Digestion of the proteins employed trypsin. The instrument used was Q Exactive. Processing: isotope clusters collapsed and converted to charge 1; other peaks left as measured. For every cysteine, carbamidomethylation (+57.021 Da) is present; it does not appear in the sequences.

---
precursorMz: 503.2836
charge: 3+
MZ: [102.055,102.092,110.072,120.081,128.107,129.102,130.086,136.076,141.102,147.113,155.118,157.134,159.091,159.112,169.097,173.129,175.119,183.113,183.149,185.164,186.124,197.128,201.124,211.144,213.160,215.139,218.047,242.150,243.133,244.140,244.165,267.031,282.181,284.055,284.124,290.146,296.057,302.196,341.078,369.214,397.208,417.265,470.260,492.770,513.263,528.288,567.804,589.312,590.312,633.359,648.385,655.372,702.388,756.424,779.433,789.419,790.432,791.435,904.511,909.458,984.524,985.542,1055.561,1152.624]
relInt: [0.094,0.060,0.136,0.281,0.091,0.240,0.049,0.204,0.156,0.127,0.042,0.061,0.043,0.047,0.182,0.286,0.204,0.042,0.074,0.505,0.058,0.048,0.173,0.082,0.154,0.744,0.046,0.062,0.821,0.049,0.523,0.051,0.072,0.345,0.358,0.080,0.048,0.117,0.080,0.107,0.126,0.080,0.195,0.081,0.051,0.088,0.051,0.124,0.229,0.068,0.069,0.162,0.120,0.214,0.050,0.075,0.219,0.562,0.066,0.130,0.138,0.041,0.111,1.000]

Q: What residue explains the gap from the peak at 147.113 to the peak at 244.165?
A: For a gap of 97.052, the match is proline (P), with residue mass 97.053.

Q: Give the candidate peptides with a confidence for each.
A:
#1 IELPADITGKPEPK: 0.99

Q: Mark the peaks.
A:
imm. E: 102.055
y1-H2O: 129.102
y1-NH3: 130.086
y1: 147.113
a2: 215.139
b2: 243.133
y2: 244.165
internal LPA: 282.181
internal PAD: 284.124
internal LPAD: 397.208
y4: 470.260
y9(2+): 492.770
y10(2+): 528.288
y12(2+): 633.359
y6: 655.372
y7: 756.424
y11: 1152.624

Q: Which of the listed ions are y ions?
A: y1, y2, y4, y6, y7, y9, y10, y11 and y12.

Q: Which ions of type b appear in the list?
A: b2.